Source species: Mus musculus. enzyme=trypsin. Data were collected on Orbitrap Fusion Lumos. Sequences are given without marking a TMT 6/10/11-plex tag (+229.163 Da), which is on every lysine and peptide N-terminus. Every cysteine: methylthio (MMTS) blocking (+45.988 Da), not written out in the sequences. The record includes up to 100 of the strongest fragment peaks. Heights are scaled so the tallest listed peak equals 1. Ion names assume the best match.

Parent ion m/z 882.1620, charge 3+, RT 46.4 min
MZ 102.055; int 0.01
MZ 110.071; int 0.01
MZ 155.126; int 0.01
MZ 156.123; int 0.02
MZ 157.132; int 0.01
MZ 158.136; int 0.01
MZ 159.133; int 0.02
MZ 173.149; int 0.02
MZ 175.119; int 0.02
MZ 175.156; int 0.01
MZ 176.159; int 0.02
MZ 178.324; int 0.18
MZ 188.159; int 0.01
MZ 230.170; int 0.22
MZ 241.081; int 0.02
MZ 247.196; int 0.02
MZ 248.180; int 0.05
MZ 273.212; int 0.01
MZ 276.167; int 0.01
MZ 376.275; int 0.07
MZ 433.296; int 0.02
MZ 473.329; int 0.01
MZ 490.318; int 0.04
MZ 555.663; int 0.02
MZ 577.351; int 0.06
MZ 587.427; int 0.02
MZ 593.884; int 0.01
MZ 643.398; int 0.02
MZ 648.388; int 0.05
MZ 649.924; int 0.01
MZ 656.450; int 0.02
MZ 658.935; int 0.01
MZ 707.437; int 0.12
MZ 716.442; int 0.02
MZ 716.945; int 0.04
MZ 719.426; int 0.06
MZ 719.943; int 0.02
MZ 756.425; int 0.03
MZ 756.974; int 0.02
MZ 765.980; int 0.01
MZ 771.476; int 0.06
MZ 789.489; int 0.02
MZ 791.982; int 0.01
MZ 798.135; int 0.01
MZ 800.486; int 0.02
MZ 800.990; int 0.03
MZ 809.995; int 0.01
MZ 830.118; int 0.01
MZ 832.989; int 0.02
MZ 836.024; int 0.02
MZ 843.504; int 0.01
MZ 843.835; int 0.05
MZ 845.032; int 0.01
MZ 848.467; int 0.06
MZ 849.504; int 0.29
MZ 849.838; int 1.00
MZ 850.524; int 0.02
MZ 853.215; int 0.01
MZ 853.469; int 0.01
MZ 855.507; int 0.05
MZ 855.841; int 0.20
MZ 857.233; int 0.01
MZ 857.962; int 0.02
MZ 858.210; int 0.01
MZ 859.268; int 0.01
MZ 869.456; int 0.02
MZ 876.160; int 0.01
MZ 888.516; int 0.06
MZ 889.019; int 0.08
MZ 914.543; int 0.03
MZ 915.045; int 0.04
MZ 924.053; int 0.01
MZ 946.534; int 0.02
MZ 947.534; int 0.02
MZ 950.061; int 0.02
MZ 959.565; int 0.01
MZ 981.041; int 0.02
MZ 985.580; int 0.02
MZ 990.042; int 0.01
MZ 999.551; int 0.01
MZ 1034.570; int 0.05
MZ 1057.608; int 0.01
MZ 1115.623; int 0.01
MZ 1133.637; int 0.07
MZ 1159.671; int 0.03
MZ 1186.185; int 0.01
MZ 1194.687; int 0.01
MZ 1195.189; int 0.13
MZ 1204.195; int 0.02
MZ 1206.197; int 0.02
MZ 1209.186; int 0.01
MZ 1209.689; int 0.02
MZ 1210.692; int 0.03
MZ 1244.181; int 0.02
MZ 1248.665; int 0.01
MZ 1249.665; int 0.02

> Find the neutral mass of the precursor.
With 1.00728 as the proton mass, (m/z − 1.00728) × 3 = 2643.464 Da.

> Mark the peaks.
Imm-E	102.055
cleaved tag	230.170
y1+	376.275
y2+	433.296
y3+	490.318
y4+	577.351
b1+	587.427
internal-DGKI	643.398
y5+	648.388
b6-H3PO4++	649.924
b2-H3PO4+	656.450
b7-H3PO4++	707.437
y6+	719.426
b7++	756.425
b8-H3PO4++	756.974
b3-H3PO4+	771.476
b9-H3PO4++	800.486
b9-H3PO4++ isotope	800.990
y7+	848.467
p-H3PO4+++	849.504
b3+	869.456
p-H2O+++	876.160
y14++	888.516
y14++ isotope	889.019
b11-H3PO4++	914.543
b11-H3PO4++ isotope	915.045
y8+	947.534
b12-H3PO4++	950.061
b13-H3PO4++	985.580
b12-H2O++	990.042
y9+	1034.570
b15-H3PO4++	1057.608
y10-H2O+	1115.623
y10+	1133.637
y11+	1248.665
y11+ isotope	1249.665

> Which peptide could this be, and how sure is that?
KS(+79.97)DGKIDVSVEAASGGK, 0.99

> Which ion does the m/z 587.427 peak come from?
The m/z 587.427 peak is b1+, meaning the first residue (K), charge 1+.